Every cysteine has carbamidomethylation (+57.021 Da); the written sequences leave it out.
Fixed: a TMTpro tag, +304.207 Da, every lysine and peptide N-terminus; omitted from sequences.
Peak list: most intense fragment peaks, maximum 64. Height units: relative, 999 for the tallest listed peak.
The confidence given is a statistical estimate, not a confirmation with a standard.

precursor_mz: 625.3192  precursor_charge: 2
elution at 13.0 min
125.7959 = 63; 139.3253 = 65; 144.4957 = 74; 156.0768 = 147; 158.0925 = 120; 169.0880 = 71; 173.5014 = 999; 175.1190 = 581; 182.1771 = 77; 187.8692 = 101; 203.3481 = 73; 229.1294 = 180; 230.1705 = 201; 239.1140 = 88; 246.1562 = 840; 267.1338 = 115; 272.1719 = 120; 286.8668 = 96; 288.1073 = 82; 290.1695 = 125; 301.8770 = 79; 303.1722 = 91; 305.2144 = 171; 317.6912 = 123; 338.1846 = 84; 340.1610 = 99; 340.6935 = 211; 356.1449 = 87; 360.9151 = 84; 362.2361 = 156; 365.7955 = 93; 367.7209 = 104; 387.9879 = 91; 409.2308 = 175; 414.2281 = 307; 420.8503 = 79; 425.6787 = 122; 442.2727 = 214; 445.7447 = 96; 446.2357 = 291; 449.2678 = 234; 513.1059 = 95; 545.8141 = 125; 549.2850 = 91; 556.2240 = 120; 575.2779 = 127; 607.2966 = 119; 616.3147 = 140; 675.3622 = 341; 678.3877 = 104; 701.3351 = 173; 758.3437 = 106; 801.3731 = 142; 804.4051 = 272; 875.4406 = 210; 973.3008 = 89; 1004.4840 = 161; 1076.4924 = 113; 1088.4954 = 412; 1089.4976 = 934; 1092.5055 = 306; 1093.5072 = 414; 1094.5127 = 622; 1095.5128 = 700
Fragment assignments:
y1 175.1190
y2 246.1562
y4 446.2357
y5 575.2779
y7 801.3731
b1 362.2361
b2 449.2678
b4 675.3622
b5 804.4051
b6 875.4406
b7 1004.4840
y1-17 158.0925
y2-17 229.1294
precursor-18^2+ 616.3147
internal PEE 356.1449
internal PEEAE 556.2240
whole tag 305.2144
Putative peptide: GSPEEAEAR (prob. 99%)
Modified residues: only the fixed ones
Molecular formula: C45[13C]7H85N13[15N]2O20
Calculated mass: 1248.6271 Da
Precursor mass error: -2.6 ppm
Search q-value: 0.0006

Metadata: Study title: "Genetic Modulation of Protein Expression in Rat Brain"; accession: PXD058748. Sample species: Rattus norvegicus. The sample: material: whole brain. The protein sample was treated with trypsin for digestion. Acquired on Orbitrap Fusion with HCD.